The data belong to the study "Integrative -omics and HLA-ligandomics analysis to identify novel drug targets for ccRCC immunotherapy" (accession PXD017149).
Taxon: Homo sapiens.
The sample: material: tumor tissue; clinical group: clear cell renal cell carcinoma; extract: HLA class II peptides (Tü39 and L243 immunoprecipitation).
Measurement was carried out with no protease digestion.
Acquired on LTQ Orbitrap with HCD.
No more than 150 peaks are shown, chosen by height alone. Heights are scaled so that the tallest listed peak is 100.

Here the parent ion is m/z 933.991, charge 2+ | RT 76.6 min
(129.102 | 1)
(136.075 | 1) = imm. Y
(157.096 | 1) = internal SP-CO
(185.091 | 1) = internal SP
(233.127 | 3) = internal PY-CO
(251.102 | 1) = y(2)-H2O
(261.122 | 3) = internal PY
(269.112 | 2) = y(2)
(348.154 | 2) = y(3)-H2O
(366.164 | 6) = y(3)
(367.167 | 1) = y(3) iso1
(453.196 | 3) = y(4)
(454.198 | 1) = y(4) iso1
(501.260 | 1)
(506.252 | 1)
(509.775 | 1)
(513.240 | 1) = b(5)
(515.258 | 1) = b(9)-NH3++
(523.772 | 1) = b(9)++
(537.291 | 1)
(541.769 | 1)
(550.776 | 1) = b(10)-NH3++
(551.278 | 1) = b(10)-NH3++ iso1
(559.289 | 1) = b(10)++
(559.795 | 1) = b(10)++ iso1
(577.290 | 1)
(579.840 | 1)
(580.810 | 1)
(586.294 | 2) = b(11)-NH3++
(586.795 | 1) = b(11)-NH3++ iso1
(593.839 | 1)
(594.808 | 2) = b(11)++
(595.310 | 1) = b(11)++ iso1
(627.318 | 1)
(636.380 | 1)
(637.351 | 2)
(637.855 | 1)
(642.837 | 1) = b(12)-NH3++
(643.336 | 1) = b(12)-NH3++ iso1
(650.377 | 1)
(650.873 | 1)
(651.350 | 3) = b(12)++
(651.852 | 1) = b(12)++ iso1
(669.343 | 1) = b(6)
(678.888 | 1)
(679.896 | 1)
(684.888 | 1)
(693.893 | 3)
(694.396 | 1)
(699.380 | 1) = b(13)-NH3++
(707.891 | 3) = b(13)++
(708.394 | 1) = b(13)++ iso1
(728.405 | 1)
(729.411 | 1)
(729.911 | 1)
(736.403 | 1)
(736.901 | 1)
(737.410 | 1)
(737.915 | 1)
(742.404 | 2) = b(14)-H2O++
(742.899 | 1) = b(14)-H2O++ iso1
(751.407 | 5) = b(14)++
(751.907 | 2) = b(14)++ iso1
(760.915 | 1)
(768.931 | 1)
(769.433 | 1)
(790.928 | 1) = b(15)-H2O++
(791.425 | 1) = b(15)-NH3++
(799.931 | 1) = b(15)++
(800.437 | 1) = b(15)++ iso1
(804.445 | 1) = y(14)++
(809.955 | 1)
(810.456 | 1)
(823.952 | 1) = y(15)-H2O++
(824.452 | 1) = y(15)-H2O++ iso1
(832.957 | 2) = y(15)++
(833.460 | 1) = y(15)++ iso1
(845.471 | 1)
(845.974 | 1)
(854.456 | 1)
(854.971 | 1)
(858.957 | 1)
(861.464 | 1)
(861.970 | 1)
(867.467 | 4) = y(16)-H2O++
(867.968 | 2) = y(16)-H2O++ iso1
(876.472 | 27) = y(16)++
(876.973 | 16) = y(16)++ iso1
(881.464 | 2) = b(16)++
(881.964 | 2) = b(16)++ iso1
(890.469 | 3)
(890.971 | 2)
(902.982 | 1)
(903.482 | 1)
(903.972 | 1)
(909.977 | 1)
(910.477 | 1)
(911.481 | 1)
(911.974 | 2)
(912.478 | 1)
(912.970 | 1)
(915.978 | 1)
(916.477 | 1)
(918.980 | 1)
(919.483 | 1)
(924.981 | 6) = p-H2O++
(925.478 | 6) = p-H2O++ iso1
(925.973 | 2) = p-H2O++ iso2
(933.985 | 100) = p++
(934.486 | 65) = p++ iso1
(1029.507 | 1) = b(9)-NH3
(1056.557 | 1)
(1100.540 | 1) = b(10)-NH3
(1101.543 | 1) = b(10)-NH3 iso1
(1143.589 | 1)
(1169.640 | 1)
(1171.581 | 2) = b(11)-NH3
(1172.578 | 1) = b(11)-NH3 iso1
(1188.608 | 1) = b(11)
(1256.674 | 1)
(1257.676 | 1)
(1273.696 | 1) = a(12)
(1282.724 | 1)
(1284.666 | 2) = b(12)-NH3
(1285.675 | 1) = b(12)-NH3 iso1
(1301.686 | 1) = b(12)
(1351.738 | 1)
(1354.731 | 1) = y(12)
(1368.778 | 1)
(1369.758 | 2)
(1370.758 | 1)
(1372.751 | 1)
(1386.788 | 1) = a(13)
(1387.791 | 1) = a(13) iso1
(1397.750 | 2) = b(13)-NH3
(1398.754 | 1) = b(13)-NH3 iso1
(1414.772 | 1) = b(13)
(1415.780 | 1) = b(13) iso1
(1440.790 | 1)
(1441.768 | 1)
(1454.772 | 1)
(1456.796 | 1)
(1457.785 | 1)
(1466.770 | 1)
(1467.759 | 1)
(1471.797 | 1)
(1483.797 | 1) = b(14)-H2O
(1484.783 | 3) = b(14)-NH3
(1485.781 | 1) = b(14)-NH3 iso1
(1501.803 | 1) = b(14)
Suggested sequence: DSGPRRYTIAALLSPYS [very strong]
Modified residues: none
Elemental formula: C83H131N23O26
Share of listed intensity explained: 88%
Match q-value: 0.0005
Protein match: Transthyretin (TTR, P02766)
Protein positions: 119-135
Organism: Homo sapiens
Precursor neutral mass: 1865.967 Da